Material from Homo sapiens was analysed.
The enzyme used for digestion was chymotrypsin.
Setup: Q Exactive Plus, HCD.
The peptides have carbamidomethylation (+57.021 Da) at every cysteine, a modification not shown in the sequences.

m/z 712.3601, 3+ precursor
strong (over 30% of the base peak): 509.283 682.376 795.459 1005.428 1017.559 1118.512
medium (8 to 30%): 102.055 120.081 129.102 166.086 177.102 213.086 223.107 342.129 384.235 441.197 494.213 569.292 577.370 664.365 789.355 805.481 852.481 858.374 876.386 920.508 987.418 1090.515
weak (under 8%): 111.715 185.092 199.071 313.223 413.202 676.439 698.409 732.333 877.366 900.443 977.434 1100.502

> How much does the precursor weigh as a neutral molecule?
2134.058 Da, where the mass equals 3 times (m/z − 1.00728).

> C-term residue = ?
F, phenylalanine.

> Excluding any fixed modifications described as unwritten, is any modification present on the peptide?
No reportable modification.

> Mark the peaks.
y1 +F	166.086
y2 +G	223.107
y5 +KLI	577.370
y6 +V	676.439
y7 +E	805.481
y8 +D	920.508
y9 +P	1017.559
y9++	509.283
b3 +KLA	313.223
b7	732.333
b8 +G	789.355
b9 +S	876.386
b10 +E	1005.428
b11 +I	1118.512
b17++	900.443
b9-H2O	858.374
b10-H2O	987.418
b10-H2O++	494.213
b11-H2O	1100.502
a10	977.434
a11	1090.515
PD-CO internal	185.092
PD internal	213.086
PDE internal	342.129
PDEV internal	441.197
PDEVK internal	569.292
PDEVKL internal	682.376
imm(E)	102.055
imm(F)	120.081

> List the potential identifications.
KLASGCDGSEIPDEVKLIGF
Certainty: 99%

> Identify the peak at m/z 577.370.
At m/z 577.370: y5, corresponding to the last 5 residues (KLIGF), charge 1+.